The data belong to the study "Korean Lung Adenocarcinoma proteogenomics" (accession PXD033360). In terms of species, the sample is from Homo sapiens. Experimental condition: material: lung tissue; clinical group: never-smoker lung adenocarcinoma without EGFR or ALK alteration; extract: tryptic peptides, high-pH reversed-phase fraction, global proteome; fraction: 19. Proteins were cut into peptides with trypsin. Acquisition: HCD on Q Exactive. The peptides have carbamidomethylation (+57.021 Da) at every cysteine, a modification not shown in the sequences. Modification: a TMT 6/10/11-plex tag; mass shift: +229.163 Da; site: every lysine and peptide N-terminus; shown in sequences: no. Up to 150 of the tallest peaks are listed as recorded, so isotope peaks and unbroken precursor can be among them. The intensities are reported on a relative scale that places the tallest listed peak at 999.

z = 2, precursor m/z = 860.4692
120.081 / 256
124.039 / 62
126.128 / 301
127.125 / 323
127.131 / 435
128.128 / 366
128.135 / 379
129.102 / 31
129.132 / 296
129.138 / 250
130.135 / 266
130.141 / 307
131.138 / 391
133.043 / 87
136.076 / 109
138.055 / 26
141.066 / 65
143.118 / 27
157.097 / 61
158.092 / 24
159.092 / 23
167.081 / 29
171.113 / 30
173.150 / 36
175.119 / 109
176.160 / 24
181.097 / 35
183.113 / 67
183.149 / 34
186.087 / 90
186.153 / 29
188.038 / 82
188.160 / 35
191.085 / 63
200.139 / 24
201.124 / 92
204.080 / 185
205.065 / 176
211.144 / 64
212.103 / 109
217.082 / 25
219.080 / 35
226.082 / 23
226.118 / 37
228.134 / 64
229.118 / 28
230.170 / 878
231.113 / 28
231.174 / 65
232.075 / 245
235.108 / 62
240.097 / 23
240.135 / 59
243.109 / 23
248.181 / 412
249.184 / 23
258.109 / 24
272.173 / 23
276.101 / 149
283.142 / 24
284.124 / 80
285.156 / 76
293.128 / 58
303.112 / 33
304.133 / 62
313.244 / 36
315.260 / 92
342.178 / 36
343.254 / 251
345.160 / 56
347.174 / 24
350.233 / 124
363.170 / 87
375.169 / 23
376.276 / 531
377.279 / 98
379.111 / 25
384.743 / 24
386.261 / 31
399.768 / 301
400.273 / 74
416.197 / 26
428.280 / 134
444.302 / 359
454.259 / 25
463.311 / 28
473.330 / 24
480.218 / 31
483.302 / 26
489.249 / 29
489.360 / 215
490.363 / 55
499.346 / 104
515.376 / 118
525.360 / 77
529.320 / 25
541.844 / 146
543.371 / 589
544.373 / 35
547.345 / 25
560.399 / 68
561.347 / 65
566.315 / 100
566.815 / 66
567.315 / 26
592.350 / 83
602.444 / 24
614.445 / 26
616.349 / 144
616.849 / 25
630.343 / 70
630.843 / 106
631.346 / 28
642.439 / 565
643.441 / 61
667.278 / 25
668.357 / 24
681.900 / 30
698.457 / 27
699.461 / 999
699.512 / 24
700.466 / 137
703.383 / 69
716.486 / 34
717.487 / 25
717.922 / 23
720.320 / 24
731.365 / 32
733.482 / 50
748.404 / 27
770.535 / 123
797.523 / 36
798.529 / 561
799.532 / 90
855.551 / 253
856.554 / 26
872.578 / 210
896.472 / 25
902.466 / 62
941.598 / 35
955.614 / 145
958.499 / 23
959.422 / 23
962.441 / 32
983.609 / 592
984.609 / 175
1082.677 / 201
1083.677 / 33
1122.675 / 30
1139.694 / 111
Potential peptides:
- ITVVGVGQVGM[Oxidation]ACAI [99%]
PTMs: oxidation on M11 | Elemental formula: C71[13C]4H131N18[15N]O22S2 | Monoisotopic mass: 1718.9262 Da | Precursor error: -1.4 ppm | Explained intensity: 60% | Protein: L-lactate dehydrogenase B chain (LDHB, P07195) | Protein's organism: Homo sapiens | Observed mass: 1718.924 Da | Peptide ends: one end was not made by the enzyme
Peak assignments: 126.128 -> reporter, 127.125 -> reporter, 127.131 -> reporter, 128.128 -> reporter, 128.135 -> reporter, 129.132 -> reporter, 129.138 -> reporter, 130.135 -> reporter, 130.141 -> reporter, 131.138 -> reporter, 133.043 -> immonium C(cam), 230.170 -> cleaved tag, 231.174 -> cleaved tag 13C, 276.101 -> internal GM[Oxidation]A, 285.156 -> internal VGQ, 303.112 -> internal ACA, 304.133 -> internal VGM[Oxidation], 315.260 -> a1+, 342.178 -> internal GVGQ, 343.254 -> b1+, 345.160 -> y3-H2O+, 363.170 -> y3+, 375.169 -> internal VGM[Oxidation]A, 379.111 -> internal M[Oxidation]AC, 416.197 -> y4-H2O+, 444.302 -> b2+, 515.376 -> a3+, 525.360 -> b3-H2O+, 543.371 -> b3+, 544.373 -> b3+ 13C, 614.445 -> a4+, 642.439 -> b4+, 643.441 -> b4+ 13C, 699.461 -> b5+, 700.466 -> b5+ 13C, 770.535 -> a6+, 798.529 -> b6+, 799.532 -> b6+ 13C, 855.551 -> b7+, 856.554 -> b7+ 13C, 955.614 -> a8+, 983.609 -> b8+, 984.609 -> b8+ 13C, 1082.677 -> b9+, 1083.677 -> b9+ 13C, 1122.675 -> b10-NH3+, 1139.694 -> b10+